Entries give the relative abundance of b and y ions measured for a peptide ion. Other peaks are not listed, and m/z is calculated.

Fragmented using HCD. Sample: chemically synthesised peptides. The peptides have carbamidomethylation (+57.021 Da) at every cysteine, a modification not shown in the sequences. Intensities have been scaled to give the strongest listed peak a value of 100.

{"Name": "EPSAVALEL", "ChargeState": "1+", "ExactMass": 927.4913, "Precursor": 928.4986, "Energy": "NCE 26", "productMz": [261.1445, 314.1347, 374.2286, 385.1718, 445.2657, 484.2402, 544.3341, 555.2773, 615.3712, 668.3614, 797.4039, 799.4560], "rel": [7.5, 3.0, 4.5, 23.9, 6.0, 67.2, 9.0, 97.0, 1.5, 100.0, 82.1, 3.0], "label": ["y(2)", "b(3)", "y(3)", "b(4)", "y(4)", "b(5)", "y(5)", "b(6)", "y(6)", "b(7)", "b(8)", "y(8)"]}

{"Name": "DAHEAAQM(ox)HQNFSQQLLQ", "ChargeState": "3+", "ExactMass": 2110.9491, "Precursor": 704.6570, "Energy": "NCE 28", "productMz": [147.0764, 260.1605, 324.1302, 373.2445, 453.1729, 524.2100, 568.2329, 595.2471, 625.2544, 698.7886, 723.3057, 742.3046, 806.3339, 870.3632, 894.9203, 926.9052, 983.4472, 1007.4000, 1135.4585, 1249.5015, 1396.5698], "rel": [66.0, 38.0, 7.0, 2.0, 8.0, 5.0, 2.0, 4.0, 12.0, 25.0, 3.0, 19.0, 32.0, 100.0, 5.0, 32.0, 8.0, 1.0, 2.0, 1.0, 1.0], "label": ["y(1)", "y(2)", "b(3)", "y(3)", "b(4)", "b(5)", "b(10)++", "b(6)", "b(11)++", "b(12)++", "b(7)", "b(13)++", "b(14)++", "b(15)++", "y(15)++", "b(16)++", "b(17)++", "b(9)", "b(10)", "b(11)", "b(12)"]}

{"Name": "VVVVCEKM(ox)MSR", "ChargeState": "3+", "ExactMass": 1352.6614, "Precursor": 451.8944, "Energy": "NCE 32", "productMz": [175.1190, 199.1441, 262.1510, 298.2125, 334.6646, 393.1915, 479.2012, 528.7354, 540.2269, 546.7662, 578.2696, 627.8038, 668.3218, 797.3644, 957.3951, 1056.4635], "rel": [22.0, 99.0, 8.0, 6.0, 2.0, 14.0, 100.0, 81.0, 17.0, 26.0, 78.0, 19.0, 22.0, 25.0, 52.0, 12.0], "label": ["y(1)", "b(2)", "y(2)", "b(3)", "y(5)++", "y(3)", "y(7)++", "y(8)++", "y(4)", "b(9)++", "y(9)++", "y(10)++", "y(5)", "y(6)", "y(7)", "y(8)"]}

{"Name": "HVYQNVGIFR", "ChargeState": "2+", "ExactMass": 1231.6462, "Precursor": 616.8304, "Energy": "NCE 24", "productMz": [175.1190, 237.1346, 400.1979, 492.2929, 591.3613, 705.4042, 741.3679, 833.4628, 996.5261, 1095.5946], "rel": [2.8, 75.0, 5.6, 5.6, 2.8, 5.6, 2.8, 11.1, 100.0, 19.4], "label": ["y(1)", "b(2)", "b(3)", "y(4)", "y(5)", "y(6)", "b(6)", "y(7)", "y(8)", "y(9)"]}

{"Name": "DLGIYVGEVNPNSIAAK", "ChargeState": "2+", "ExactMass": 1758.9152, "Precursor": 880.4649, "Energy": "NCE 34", "productMz": [147.1128, 218.1499, 229.1183, 286.1397, 289.1870, 399.2238, 402.2711, 489.3031, 562.2871, 603.3461, 661.3555, 700.3988, 814.4418, 847.4196, 913.5101, 1042.5527, 1099.5742, 1198.6426, 1361.7059], "rel": [4.0, 4.0, 32.0, 100.0, 13.0, 27.0, 4.0, 7.0, 10.0, 2.0, 3.0, 44.0, 20.0, 1.0, 11.0, 5.0, 40.0, 16.0, 11.0], "label": ["y(1)", "y(2)", "b(2)", "b(3)", "y(3)", "b(4)", "y(4)", "y(5)", "b(5)", "y(6)", "b(6)", "y(7)", "y(8)", "b(8)", "y(9)", "y(10)", "y(11)", "y(12)", "y(13)"]}

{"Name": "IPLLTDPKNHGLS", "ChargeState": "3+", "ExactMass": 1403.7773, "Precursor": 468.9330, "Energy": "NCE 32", "productMz": [106.0499, 110.0706, 211.1441, 219.1339, 324.2282, 376.7061, 413.2143, 437.3122, 484.7434, 527.2573, 541.2855, 593.8326, 597.8275, 646.3539, 653.3868, 655.3522, 752.4050, 867.4319, 968.4796, 1081.5636], "rel": [4.0, 2.0, 40.0, 3.0, 19.0, 100.0, 4.0, 3.0, 3.0, 5.0, 11.0, 3.0, 5.0, 8.0, 9.0, 8.0, 15.0, 2.0, 5.0, 3.0], "label": ["y(1)", "imm(H)", "b(2)", "y(2)", "b(3)", "y(7)++", "y(4)", "b(4)", "y(9)++", "y(5)", "y(10)++", "b(11)++", "y(11)++", "y(12)++", "b(6)", "y(6)", "y(7)", "y(8)", "y(9)", "y(10)"]}

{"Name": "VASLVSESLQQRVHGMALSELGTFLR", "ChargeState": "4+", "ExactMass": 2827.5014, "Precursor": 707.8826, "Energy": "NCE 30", "productMz": [171.1128, 175.1190, 258.1448, 288.2030, 353.7159, 371.2289, 435.2714, 470.2973, 536.3191, 593.3406, 699.3910, 706.4246, 708.3687, 715.0529, 716.3743, 758.0671, 787.0778, 796.4312, 820.1005, 835.4672, 843.9590, 857.7952, 861.9514, 885.4705, 886.8059, 897.4700, 907.9883, 910.4849, 922.4993, 954.0120, 972.0176, 997.5280, 1028.5597, 1035.5834, 1062.0493, 1072.0757, 1106.6205, 1136.5969, 1180.1130, 1229.6472, 1237.6609, 1294.6824], "rel": [47.0, 9.0, 18.0, 5.0, 2.0, 12.0, 10.0, 3.0, 14.0, 100.0, 4.0, 31.0, 23.0, 2.0, 6.0, 2.0, 24.0, 4.0, 28.0, 14.0, 1.0, 11.0, 5.0, 2.0, 46.0, 9.0, 5.0, 19.0, 29.0, 7.0, 8.0, 5.0, 6.0, 7.0, 25.0, 9.0, 8.0, 6.0, 20.0, 6.0, 4.0, 9.0], "label": ["b(2)", "y(1)", "b(3)", "y(2)", "y(6)++", "b(4)", "y(3)", "b(5)", "y(4)", "y(5)", "b(13)++", "y(6)", "b(20)+++", "y(19)+++", "y(13)++", "y(20)+++", "y(21)+++", "b(15)++", "y(22)+++", "y(7)", "y(15)++", "y(23)+++", "b(16)++", "b(25)+++", "y(24)+++", "b(17)++", "y(16)++", "y(25)+++", "y(8)", "b(18)++", "y(17)++", "b(19)++", "y(18)++", "y(9)", "b(20)++", "y(19)++", "y(10)", "y(20)++", "y(21)++", "y(22)++", "y(11)", "y(12)"]}

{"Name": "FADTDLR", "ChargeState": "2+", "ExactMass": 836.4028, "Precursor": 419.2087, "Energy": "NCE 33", "productMz": [175.1190, 219.1128, 288.2030, 334.1397, 403.2299, 504.2776, 619.3046, 690.3417], "rel": [19.0, 15.0, 100.0, 2.0, 5.0, 24.0, 58.0, 52.0], "label": ["y(1)", "b(2)", "y(2)", "b(3)", "y(3)", "y(4)", "y(5)", "y(6)"]}

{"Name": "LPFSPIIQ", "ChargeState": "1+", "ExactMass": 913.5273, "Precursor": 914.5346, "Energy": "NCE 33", "productMz": [147.0764, 211.1441, 260.1605, 358.2125, 445.2445, 470.2973, 542.2973, 557.3293, 655.3813, 768.4655, 801.4505], "rel": [13.0, 70.0, 65.0, 15.0, 55.0, 100.0, 53.0, 17.0, 77.0, 27.0, 15.0], "label": ["y(1)", "b(2)", "y(2)", "b(3)", "b(4)", "y(4)", "b(5)", "y(5)", "b(6)", "b(7)", "y(7)"]}

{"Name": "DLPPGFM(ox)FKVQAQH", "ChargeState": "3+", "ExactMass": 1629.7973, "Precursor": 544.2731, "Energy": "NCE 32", "productMz": [156.0768, 229.1183, 284.1353, 326.1711, 355.1725, 355.7008, 483.2310, 502.7527, 576.2869, 582.2994, 604.7977, 653.3240, 701.8505, 857.4628, 1004.4982], "rel": [100.0, 12.0, 5.0, 2.0, 7.0, 2.0, 7.0, 3.0, 3.0, 10.0, 9.0, 47.0, 25.0, 4.0, 1.0], "label": ["y(1)", "b(2)", "y(2)", "b(3)", "y(3)", "y(6)++", "y(4)", "y(8)++", "y(9)++", "y(5)", "y(10)++", "y(11)++", "y(12)++", "y(7)", "y(8)"]}